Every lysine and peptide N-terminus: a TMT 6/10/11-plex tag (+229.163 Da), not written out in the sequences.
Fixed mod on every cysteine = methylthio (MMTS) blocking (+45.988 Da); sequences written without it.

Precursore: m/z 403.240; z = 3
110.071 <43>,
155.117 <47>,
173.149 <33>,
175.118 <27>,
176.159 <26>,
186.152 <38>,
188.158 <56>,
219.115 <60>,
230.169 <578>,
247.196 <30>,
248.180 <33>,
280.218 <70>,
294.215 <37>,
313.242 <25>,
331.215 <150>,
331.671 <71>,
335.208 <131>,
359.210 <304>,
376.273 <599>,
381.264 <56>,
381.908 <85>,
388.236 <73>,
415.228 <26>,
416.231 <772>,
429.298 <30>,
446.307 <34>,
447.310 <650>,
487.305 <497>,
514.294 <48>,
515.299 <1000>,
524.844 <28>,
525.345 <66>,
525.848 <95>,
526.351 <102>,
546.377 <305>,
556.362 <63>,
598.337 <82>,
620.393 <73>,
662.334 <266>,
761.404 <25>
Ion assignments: y1 = 376.273; y2 = 447.310; y3 = 546.377; b1 = 359.210; b2 = 416.231; b3 = 515.299; b4 = 662.334; b5 = 761.404; y2-H2O = 429.298; b4-CH4SO = 598.337; a1 = 331.215; a2 = 388.236; a3 = 487.305; parent-CH4SO³⁺ = 381.908; whole tag = 230.169
Peptide: EGVM(ox)VAK 99%
Chemical formula: C47[13C]8H96N10[15N]2O15S
Theoretical neutral mass: 1206.7048 Da
Matched intensity: 80%
Bond coverage: 6 of 6

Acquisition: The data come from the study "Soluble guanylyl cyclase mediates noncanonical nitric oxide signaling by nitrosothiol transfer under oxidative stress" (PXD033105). The study covers Mus musculus and Rattus norvegicus. Digestion of the proteins employed trypsin. MS used: Q Exactive HF.